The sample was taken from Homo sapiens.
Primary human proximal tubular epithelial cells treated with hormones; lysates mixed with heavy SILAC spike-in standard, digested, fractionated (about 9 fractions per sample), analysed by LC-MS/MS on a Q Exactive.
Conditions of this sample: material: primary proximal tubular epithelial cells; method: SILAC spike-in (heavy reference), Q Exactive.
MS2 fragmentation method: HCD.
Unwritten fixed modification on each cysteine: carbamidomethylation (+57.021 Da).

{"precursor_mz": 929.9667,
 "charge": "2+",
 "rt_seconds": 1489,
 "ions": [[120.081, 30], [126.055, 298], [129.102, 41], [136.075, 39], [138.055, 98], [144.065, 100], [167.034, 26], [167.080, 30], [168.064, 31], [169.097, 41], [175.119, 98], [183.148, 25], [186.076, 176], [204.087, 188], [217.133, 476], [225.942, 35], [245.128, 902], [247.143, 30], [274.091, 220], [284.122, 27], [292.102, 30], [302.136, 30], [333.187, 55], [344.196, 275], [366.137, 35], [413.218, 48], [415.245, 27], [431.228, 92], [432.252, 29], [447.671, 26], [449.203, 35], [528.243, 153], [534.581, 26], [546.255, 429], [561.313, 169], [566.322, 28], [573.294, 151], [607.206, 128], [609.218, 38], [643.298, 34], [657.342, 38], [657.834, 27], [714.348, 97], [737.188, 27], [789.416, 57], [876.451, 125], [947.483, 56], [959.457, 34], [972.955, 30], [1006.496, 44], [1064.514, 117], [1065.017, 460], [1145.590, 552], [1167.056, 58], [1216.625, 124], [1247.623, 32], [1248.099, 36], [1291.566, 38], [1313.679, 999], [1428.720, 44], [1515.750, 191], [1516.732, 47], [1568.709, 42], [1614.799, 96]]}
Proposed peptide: PFVSDPAPTASSQAAVSAR, probability 99%
Modified residues: none; Chemical formula: C80H127N23O28; Mass error: -1.7 ppm; Explained intensity: 64%; Taxon: Homo sapiens; Order not shown by the fragments: P1-F2, P8-T9, S12-A15, S17-A18
Assigned peaks:
1313.679 y14
245.128 b2
1145.590 y12
217.133 a2
546.255 b5
344.196 b3
1515.750 y16
528.243 b5-H2O
573.294 y12^2+
876.451 y9
1216.625 y13
175.119 y1
714.348 b7
1614.799 y17
431.228 b4
789.416 y8
947.483 y10
333.187 y3
413.218 b4-H2O
169.097 internal PA
657.342 y14^2+
449.203 internal FVSD
247.143 internal FV
120.081 imm. F
302.136 internal VSD
432.252 y4
284.122 internal DPA